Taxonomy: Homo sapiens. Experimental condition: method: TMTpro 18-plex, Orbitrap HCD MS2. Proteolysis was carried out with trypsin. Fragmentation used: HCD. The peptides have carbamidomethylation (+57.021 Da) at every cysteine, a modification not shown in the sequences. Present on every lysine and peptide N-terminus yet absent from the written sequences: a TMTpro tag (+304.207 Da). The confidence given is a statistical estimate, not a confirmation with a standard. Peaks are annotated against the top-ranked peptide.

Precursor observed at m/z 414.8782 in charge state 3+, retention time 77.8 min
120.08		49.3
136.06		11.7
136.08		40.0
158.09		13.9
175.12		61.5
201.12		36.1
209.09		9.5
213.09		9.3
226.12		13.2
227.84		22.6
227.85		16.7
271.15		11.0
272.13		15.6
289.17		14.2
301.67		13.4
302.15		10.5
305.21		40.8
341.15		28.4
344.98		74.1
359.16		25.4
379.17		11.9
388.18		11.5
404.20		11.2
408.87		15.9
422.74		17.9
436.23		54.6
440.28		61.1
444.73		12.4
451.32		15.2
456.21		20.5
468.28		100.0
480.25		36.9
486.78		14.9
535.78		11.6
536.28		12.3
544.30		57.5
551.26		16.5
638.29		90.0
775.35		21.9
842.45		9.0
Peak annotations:
mz,ion
175.12,y_1 +R
436.23,y_3 +FN
551.26,y_4 +D
638.29,y_5 +S
775.35,y_6 +H
388.18,y_6++
468.28,b_1 +Y
404.20,b_4++ +HSD
158.09,y_1-NH3
271.15,y_2-H2O
272.13,y_2-NH3
379.17,y_6-H2O++
440.28,a_1
408.87,parent-H2O+++
120.08,F immonium
136.08,Y immonium
305.21,whole tag
Rank 1: YHSDFNR
Estimated probability: 99%
Runners-up: none in contention
Modifications: only the fixed ones
Formula: C49[13C]7H80N14[15N]2O16
Theoretical neutral mass: 1241.6114 Da
Precursor mass error: +1.1 ppm
Bond coverage: 5 of 6
Protein: Scaffold attachment factor B1 (SAFB, Q15424)
Protein positions: 736-742
Organism: Homo sapiens